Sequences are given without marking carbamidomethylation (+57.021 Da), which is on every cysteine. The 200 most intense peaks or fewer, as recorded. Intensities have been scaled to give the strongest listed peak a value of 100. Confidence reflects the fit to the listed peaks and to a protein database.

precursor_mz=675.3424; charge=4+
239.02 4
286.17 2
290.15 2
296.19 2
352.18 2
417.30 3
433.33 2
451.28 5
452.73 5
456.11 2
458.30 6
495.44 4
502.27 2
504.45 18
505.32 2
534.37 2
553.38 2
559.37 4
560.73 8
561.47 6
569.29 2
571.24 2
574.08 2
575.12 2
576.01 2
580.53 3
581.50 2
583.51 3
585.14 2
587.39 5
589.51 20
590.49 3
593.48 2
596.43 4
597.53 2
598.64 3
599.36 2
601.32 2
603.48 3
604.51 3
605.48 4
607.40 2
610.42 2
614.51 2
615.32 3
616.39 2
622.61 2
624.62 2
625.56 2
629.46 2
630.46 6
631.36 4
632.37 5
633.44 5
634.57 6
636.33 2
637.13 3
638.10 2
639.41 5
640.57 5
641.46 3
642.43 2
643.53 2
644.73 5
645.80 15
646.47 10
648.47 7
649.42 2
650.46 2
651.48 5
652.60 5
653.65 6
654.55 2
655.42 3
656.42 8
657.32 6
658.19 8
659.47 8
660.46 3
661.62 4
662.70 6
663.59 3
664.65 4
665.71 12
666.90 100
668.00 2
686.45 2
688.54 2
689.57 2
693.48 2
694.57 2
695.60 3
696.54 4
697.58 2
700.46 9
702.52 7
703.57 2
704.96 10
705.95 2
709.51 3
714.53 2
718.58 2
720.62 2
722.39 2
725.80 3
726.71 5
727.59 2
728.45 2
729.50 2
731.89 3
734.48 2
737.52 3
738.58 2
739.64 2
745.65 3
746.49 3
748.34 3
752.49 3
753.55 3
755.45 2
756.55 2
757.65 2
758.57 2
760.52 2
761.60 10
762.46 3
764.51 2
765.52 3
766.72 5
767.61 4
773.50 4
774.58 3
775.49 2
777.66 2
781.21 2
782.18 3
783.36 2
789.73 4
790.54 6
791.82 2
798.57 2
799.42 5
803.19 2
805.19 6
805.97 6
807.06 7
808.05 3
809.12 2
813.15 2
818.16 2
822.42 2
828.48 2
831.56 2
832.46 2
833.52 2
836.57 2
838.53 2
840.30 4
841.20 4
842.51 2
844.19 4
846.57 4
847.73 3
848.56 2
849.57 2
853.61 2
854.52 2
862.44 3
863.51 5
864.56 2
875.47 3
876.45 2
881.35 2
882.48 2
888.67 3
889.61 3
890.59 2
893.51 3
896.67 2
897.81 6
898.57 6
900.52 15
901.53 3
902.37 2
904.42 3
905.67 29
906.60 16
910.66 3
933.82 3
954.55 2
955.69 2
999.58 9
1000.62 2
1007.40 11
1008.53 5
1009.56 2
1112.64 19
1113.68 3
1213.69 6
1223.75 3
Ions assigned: 559.37 [y5], 773.50 [y7 +TI], 504.45 [y9 2+ +PH], 589.51 [y11 2+ +GI], 645.80 [y12 2+ +I], 286.17 [b2 +ER], 904.42 [b8], 704.96 [b12 2+], 761.60 [b13 2+ +I], 560.73 [y15 3+ or y10 2+], 1007.40 [y9 or y18 2+]
Top hit: ERPGVM[Oxidation]FADM[Oxidation]ELIGIPHTIVLGDR
ID confidence: weak
Could also be: ERPGVM[Oxidation]FADM[Oxidation]ELIGIPHTIVIGDR, weak
The I/L forms fit the peaks equally well.

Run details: Cleavage enzyme: trypsin. Mass spectrometer used: LTQ Orbitrap Velos. Low-resolution MS/MS; allow 0.5 m/z on fragment masses.